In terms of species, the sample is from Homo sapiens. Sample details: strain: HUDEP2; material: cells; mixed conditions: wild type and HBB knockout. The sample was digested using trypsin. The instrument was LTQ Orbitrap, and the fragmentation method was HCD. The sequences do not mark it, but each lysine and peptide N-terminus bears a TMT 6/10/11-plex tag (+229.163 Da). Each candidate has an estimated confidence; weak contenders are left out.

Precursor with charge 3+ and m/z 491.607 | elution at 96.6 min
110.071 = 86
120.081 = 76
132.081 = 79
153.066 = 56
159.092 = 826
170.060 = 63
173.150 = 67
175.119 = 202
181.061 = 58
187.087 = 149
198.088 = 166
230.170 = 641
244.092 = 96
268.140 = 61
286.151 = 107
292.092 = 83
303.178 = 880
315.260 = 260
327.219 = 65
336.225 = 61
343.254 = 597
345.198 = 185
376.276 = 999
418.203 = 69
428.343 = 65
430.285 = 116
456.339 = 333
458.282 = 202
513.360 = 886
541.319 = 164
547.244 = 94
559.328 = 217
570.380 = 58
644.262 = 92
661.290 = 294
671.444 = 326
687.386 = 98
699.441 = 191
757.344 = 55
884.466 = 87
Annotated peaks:
175.119 y1 +R
303.178 y2 +Q
418.203 y3 +D
547.244 y4 +E
661.290 y5 +N
343.254 b1 +L
456.339 b2 +I
513.360 b3 +G
699.441 b4 +W
286.151 y2-NH3
644.262 y5-NH3
757.344 y6-NH3
315.260 a1
428.343 a2
671.444 a4
244.092 internal NE
159.092 imm(W)
230.170 intact tag
Candidates: {"LIGWLNEDQR": "99%"}
Modifications: only the fixed ones | Theoretical neutral mass: 1471.7986 Da | Intensity explained: 65% | Protein: E3 ubiquitin-protein ligase listerin (LTN1, O94822) | Measured neutral mass: 1471.799 Da | Order not fixed by the main ion series: none